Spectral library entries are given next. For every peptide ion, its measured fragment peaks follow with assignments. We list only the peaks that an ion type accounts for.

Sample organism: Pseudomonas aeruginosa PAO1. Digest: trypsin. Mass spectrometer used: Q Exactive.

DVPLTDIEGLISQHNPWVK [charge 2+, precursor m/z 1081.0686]
- 183.149=0.41 "internal PL-CO"
- 187.108=0.22 "a2"
- 211.144=0.28 "internal PL"
- 215.103=0.06 "b2"
- 246.181=0.09 "y2"
- 284.139=0.12 "internal PW"
- 294.181=0.08 "internal PLT-H2O"
- 312.153=0.20 "b3"
- 312.191=0.38 "internal PLT"
- 330.165=0.06 "internal LTD"
- 383.209=0.09 "internal PWV"
- 427.218=1.00 "internal PLTD"
- 432.258=0.07 "y3"
- 467.198=0.08 "internal SQHN"
- 529.313=0.59 "y4"
- 540.299=0.21 "internal PLTDI"
- 643.353=0.22 "y5"
- 780.419=0.11 "y6"
- 974.025=0.45 "y17++"
- 995.512=0.41 "y8"
- 1108.587=0.32 "y9"
- 1221.658=0.08 "y10"
- 1278.696=0.46 "y11"
- 1407.742=0.40 "y12"
- 1520.820=0.18 "y13"
- 1635.840=0.22 "y14"
- 1736.901=0.17 "y15"
ID confidence: 0.99

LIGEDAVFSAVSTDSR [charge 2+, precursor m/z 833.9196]
- 175.118=0.11 "y1"
- 187.070=0.12 "internal GE"
- 199.180=0.69 "a2"
- 227.175=0.10 "b2"
- 262.150=0.54 "y2"
- 373.132=0.12 "internal GEDA"
- 565.257=0.21 "y5"
- 735.361=0.24 "y7"
- 822.390=0.22 "y8"
- 969.463=1.00 "y9"
- 1068.522=0.19 "y10"
- 1440.653=0.71 "y14"
ID confidence: 0.99

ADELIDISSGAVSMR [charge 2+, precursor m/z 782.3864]
- 159.076=0.07 "a2"
- 175.119=0.14 "y1"
- 187.071=0.39 "b2"
- 243.133=0.08 "internal EL"
- 245.075=0.08 "internal DE"
- 316.114=0.75 "b3"
- 393.192=0.10 "y3"
- 429.198=0.15 "b4"
- 620.319=0.16 "y6"
- 707.354=0.13 "y7"
- 794.382=1.00 "y8"
- 907.463=0.46 "y9"
- 1022.491=0.83 "y10"
- 1135.573=0.47 "y11"
ID confidence: 0.99

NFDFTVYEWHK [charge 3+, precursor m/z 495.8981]
- 159.091=0.24 "immonium W"
- 234.123=0.59 "a2"
- 245.092=0.15 "b2-NH3"
- 262.118=0.19 "b2"
- 266.160=0.29 "y2-H2O"
- 284.171=0.67 "y2"
- 346.139=0.27 "internal DFT-H2O"
- 364.150=0.13 "internal DFT"
- 377.144=0.11 "b3"
- 381.682=0.13 "y5++"
- 470.250=0.42 "y3"
- 481.739=0.09 "y7++"
- 581.282=0.20 "y4-H2O"
- 599.293=0.37 "y4"
- 616.248=0.09 "internal YEWH"
- 744.343=0.11 "y5-H2O"
- 762.355=1.00 "y5"
- 861.428=0.35 "y6"
- 962.473=0.22 "y7"
ID confidence: 0.99